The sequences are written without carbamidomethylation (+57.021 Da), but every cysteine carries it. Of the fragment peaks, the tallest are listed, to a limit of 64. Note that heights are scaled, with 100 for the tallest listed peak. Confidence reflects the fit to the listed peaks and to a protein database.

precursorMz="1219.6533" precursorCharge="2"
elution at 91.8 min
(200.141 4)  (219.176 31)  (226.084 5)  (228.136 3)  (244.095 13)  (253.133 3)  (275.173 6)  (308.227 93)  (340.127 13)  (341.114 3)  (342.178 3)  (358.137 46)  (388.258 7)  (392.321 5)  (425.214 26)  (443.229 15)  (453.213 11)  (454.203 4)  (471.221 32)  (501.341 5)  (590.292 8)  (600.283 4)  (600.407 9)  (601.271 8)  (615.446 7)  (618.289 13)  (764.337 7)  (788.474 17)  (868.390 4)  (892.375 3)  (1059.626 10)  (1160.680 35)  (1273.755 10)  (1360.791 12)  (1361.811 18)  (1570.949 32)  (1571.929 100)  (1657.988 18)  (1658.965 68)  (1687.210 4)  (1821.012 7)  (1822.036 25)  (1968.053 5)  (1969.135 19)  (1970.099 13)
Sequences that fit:
1. ENNIFYSPISITSALGMVLLGAK (high, 99%)
Mods: none
Chemical formula: C111H180N26O33S
Theoretical neutral mass: 2437.2927 Da
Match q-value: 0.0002
Peak identities:
(200.141 4)(y2-H2O)  (219.176 31)(?)  (226.084 5)(b2-H2O)  (228.136 3)(int. NI)  (244.095 13)(b2)  (253.133 3)(?)  (275.173 6)(y3)  (308.227 93)(?)  (340.127 13)(b3-H2O)  (341.114 3)(b3-NH3)  (342.178 3)(int. NNI)  (358.137 46)(b3)  (388.258 7)(y4)  (392.321 5)(?)  (425.214 26)(?)  (443.229 15)(a4)  (453.213 11)(b4-H2O)  (454.203 4)(?)  (471.221 32)(b4)  (501.341 5)(y5)  (590.292 8)(a5)  (600.283 4)(b5-H2O)  (600.407 9)(y6)  (601.271 8)(b5-NH3)  (615.446 7)(?)  (618.289 13)(b5)  (764.337 7)(b6-NH3)  (788.474 17)(y8)  (868.390 4)(b7)  (892.375 3)(?)  (1059.626 10)(y11)  (1160.680 35)(y12)  (1273.755 10)(y13)  (1360.791 12)(y14)  (1361.811 18)(?)  (1570.949 32)(y16)  (1571.929 100)(?)  (1657.988 18)(y17)  (1658.965 68)(?)  (1687.210 4)(?)  (1821.012 7)(y18)  (1822.036 25)(?)  (1968.053 5)(y19)  (1969.135 19)(?)  (1970.099 13)(?)

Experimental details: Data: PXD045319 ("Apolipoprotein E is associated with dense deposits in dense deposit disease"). Sample source (organism): Homo sapiens. Sample conditions: material: laser-microdissected glomeruli (FFPE kidney biopsy); clinical group: C3 glomerulonephritis. enzyme=trypsin.